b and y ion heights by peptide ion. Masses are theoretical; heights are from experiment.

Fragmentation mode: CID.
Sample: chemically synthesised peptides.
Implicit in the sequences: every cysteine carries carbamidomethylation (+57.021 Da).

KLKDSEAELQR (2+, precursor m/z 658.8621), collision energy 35
```text
242.186 ... 0.158 <b2>
303.178 ... 0.105 <y2>
370.281 ... 0.105 <b3>
416.262 ... 0.263 <y3>
451.235 ... 0.105 <b8^2+>
485.308 ... 0.211 <b4>
538.273 ... 1.000 <y9^2+>
545.304 ... 0.211 <y4>
572.340 ... 0.053 <b5>
594.815 ... 0.790 <y10^2+>
616.341 ... 0.368 <y5>
745.384 ... 0.105 <y6>
832.416 ... 0.316 <y7>
901.463 ... 0.105 <b8>
947.443 ... 0.368 <y8>
1075.538 ... 0.105 <y9>
```

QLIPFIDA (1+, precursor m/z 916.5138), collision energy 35
```text
318.166 ... 0.020 <y3>
355.234 ... 0.030 <b3>
562.287 ... 1.000 <y5>
599.355 ... 0.070 <b5>
675.371 ... 0.100 <y6>
712.439 ... 0.210 <b6>
827.466 ... 0.060 <b7>
```

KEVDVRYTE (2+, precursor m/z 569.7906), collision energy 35
```text
249.108 ... 0.030 <y2>
258.145 ... 0.060 <b2>
357.213 ... 0.080 <b3>
412.171 ... 0.020 <y3>
445.740 ... 0.040 <b7^2+>
472.240 ... 0.460 <b4>
496.264 ... 0.260 <b8^2+>
505.743 ... 0.060 <y8^2+>
667.341 ... 1.000 <y5>
727.410 ... 0.060 <b6>
782.368 ... 0.350 <y6>
881.436 ... 0.670 <y7>
890.473 ... 0.020 <b7>
991.521 ... 0.020 <b8>
1010.479 ... 0.810 <y8>
```

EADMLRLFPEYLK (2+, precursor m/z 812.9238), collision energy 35
```text
260.197 ... 0.060 <y2>
316.114 ... 0.020 <b3>
398.716 ... 0.020 <y6^2+>
423.260 ... 0.230 <y3>
447.154 ... 0.010 <b4>
455.258 ... 0.020 <y7^2+>
533.308 ... 0.010 <y8^2+>
537.276 ... 0.030 <b9^2+>
552.303 ... 0.040 <y4>
560.238 ... 0.040 <b5>
589.850 ... 0.010 <y9^2+>
601.797 ... 0.140 <b10^2+>
649.356 ... 0.740 <y5>
655.370 ... 0.770 <y10^2+>
683.329 ... 0.250 <b11^2+>
712.884 ... 0.150 <y11^2+>
716.340 ... 0.140 <b6>
739.871 ... 0.070 <b12^2+>
748.403 ... 0.380 <y12^2+>
796.424 ... 0.250 <y6>
829.424 ... 0.150 <b7>
909.508 ... 0.170 <y7>
976.492 ... 1.000 <b8>
1065.609 ... 0.050 <y8>
1073.545 ... 0.050 <b9>
1178.693 ... 0.050 <y9>
1202.587 ... 0.650 <b10>
1309.734 ... 0.010 <y10>
1365.651 ... 0.470 <b11>
1424.761 ... 0.010 <y11>
1478.735 ... 0.510 <b12>
1495.798 ... 0.010 <y12>
```

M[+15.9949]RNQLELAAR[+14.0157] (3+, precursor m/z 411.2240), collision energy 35
```text
166.108 ... 0.010 <y3^2+>
189.135 ... 0.090 <y1>
222.650 ... 0.130 <y4^2+>
260.172 ... 0.290 <y2>
273.626 ... 0.150 <b4^2+>
287.171 ... 0.070 <y5^2+>
304.144 ... 0.040 <b2>
330.168 ... 0.810 <b5^2+>
331.209 ... 0.740 <y3>
343.713 ... 0.070 <y6^2+>
394.690 ... 1.000 <b6^2+>
418.187 ... 0.020 <b3>
444.293 ... 1.000 <y4>
451.232 ... 0.600 <b7^2+>
464.764 ... 0.030 <y8^2+>
486.750 ... 0.350 <b8^2+>
522.269 ... 0.070 <b9^2+>
542.815 ... 0.010 <y9^2+>
546.245 ... 0.300 <b4>
573.336 ... 0.900 <y5>
659.329 ... 0.120 <b5>
686.420 ... 0.040 <y6>
788.372 ... 0.110 <b6>
```

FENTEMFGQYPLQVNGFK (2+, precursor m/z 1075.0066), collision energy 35
```text
351.203 ... 0.010 <y3>
465.246 ... 0.160 <y4>
492.209 ... 0.030 <b4>
564.314 ... 0.100 <y5>
621.251 ... 0.030 <b5>
692.373 ... 0.110 <y6>
752.292 ... 0.060 <b6>
829.406 ... 0.020 <y14^2+>
879.930 ... 0.020 <y15^2+>
899.360 ... 0.080 <b7>
902.509 ... 1.000 <y8>
936.951 ... 0.050 <y16^2+>
956.382 ... 0.030 <b8>
1065.573 ... 0.400 <y9>
1084.440 ... 0.050 <b9>
1193.631 ... 0.110 <y10>
1247.504 ... 0.380 <b10>
1250.653 ... 0.510 <y11>
1397.721 ... 0.230 <y12>
1457.641 ... 0.070 <b12>
1528.762 ... 0.200 <y13>
1585.699 ... 0.070 <b13>
1657.804 ... 0.050 <y14>
1684.768 ... 0.110 <b14>
1758.852 ... 0.030 <y15>
1798.811 ... 0.030 <b15>
1872.895 ... 0.010 <y16>
```

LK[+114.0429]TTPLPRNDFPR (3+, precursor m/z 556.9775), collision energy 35
```text
272.172 ... 0.010 <y2>
356.229 ... 0.060 <b2>
419.240 ... 0.160 <y3>
451.236 ... 0.020 <y7^2+>
457.277 ... 0.020 <b3>
606.828 ... 0.090 <y10^2+>
625.846 ... 0.060 <b10^2+>
648.310 ... 0.090 <y5>
657.352 ... 1.000 <y11^2+>
768.461 ... 0.010 <b6>
778.421 ... 0.100 <y12^2+>
```

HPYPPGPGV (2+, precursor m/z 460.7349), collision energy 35
```text
175.108 ... 0.020 <y2>
235.119 ... 0.650 <b2>
248.121 ... 0.320 <b4^2+>
272.160 ... 0.760 <y3>
325.158 ... 0.020 <b6^2+>
329.182 ... 0.090 <y4>
373.685 ... 0.170 <b7^2+>
398.182 ... 0.330 <b3>
402.195 ... 1.000 <b8^2+>
426.235 ... 0.210 <y5>
495.235 ... 0.180 <b4>
523.287 ... 0.450 <y6>
592.288 ... 0.060 <b5>
649.309 ... 0.950 <b6>
686.351 ... 0.590 <y7>
783.404 ... 0.030 <y8>
803.383 ... 0.360 <b8>
```

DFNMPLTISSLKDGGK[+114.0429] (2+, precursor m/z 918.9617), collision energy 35
```text
261.156 ... 0.030 <y1>
318.177 ... 0.030 <y2>
375.199 ... 0.040 <y3>
377.146 ... 0.300 <b3>
453.238 ... 0.020 <y8^2+>
490.226 ... 0.100 <y4>
508.186 ... 0.100 <b4>
560.304 ... 0.020 <y10^2+>
605.239 ... 0.030 <b5>
616.846 ... 0.080 <y11^2+>
618.321 ... 0.230 <y5>
665.372 ... 0.230 <y12^2+>
674.352 ... 0.040 <b12^2+>
718.323 ... 0.060 <b6>
731.405 ... 0.330 <y6>
731.866 ... 0.050 <b13^2+>
760.377 ... 0.020 <b14^2+>
787.914 ... 0.200 <y14^2+>
818.437 ... 0.210 <y7>
819.371 ... 0.120 <b7>
861.448 ... 0.210 <y15^2+>
905.469 ... 0.690 <y8>
932.455 ... 0.050 <b8>
1018.553 ... 0.300 <y9>
1019.487 ... 0.090 <b9>
1106.519 ... 0.040 <b10>
1119.600 ... 0.240 <y10>
1219.603 ... 0.040 <b11>
1232.684 ... 0.040 <y11>
1329.737 ... 1.000 <y12>
1347.698 ... 0.010 <b12>
1460.778 ... 0.050 <y13>
1462.725 ... 0.100 <b13>
1519.746 ... 0.020 <b14>
1576.768 ... 0.070 <b15>
```